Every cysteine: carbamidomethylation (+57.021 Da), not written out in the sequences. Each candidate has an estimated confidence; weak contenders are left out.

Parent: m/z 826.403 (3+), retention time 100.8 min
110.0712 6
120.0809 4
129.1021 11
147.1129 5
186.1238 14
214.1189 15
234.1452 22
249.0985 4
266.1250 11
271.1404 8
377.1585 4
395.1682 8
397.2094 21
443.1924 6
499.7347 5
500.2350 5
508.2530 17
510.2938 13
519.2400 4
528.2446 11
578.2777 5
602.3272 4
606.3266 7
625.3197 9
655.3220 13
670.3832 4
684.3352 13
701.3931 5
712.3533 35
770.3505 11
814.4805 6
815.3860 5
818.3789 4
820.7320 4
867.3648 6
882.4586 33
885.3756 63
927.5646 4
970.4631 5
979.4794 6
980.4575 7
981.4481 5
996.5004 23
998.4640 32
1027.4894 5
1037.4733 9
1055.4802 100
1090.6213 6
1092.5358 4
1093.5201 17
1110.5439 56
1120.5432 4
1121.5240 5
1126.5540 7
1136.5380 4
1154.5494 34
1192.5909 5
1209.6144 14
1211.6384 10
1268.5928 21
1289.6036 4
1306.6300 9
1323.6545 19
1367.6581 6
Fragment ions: [(147.1129, "y1 +K"), (234.1452, "y2 +S"), (397.2094, "y3 +Y"), (510.2938, "y4 +L"), (625.3197, "y5 +D"), (712.3533, "y6 +S"), (882.4586, "y8 +GL"), (996.5004, "y9 +N"), (1110.5439, "y10 +N"), (1209.6144, "y11 +V"), (1323.6545, "y12 +N"), (266.1250, "b2 +HQ"), (395.1682, "b3 +E"), (508.2530, "b4 +L"), (655.3220, "b5 +F"), (770.3505, "b6 +D"), (885.3756, "b7 +D"), (443.1924, "b7^2"), (998.4640, "b8 +L"), (499.7347, "b8^2"), (1055.4802, "b9 +G"), (528.2446, "b9^2"), (1154.5494, "b10 +V"), (1268.5928, "b11 +N"), (1367.6581, "b12 +V"), (684.3352, "b12^2"), (129.1021, "y1-18"), (979.4794, "y9-17"), (1092.5358, "y10-18"), (1093.5201, "y10-17"), (1192.5909, "y11-17"), (1306.6300, "y12-17"), (249.0985, "b2-17"), (377.1585, "b3-18"), (867.3648, "b7-18"), (980.4575, "b8-18"), (1037.4733, "b9-18"), (519.2400, "b9-18^2"), (1136.5380, "b10-18"), (818.3789, "b15-17^2"), (970.4631, "a8"), (1027.4894, "a9"), (1126.5540, "a10"), (820.7320, "precursor-17^3"), (186.1238, "int VN-28"), (214.1189, "int VN"), (271.1404, "int GVN"), (110.0712, "immonium H"), (120.0809, "immonium F"), (500.2350, "b8^2 M+1")]
Matches:
* HQELFDDLGVNVNNGLSDLYSK 99%
Mods: none
Theoretical neutral mass: 2476.1870 Da
Bond coverage: 19 of 21
Source protein: Isocitrate dehydrogenase [NADP] 2 (icd-2, O53611)
Residues: 284-305
Neutral mass: 2476.187 Da
Order not shown by the fragments: H1-Q2, G15-L16
Probably mixed in: DSCEAYLLVALENR, charge 2, m/z 826.90; its peaks: y5 602.3272, y6 701.3931, y7 814.4805, y8 927.5646, y9 1090.6213

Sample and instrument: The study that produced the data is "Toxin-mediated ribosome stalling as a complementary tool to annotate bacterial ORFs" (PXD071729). The sample was sourced from Mycobacterium tuberculosis H37Rv. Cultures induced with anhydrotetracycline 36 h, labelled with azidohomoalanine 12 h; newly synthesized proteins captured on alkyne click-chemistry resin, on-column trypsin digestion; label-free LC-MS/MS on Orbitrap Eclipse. The peptides result from digestion with trypsin. Acquisition was done on Orbitrap Eclipse.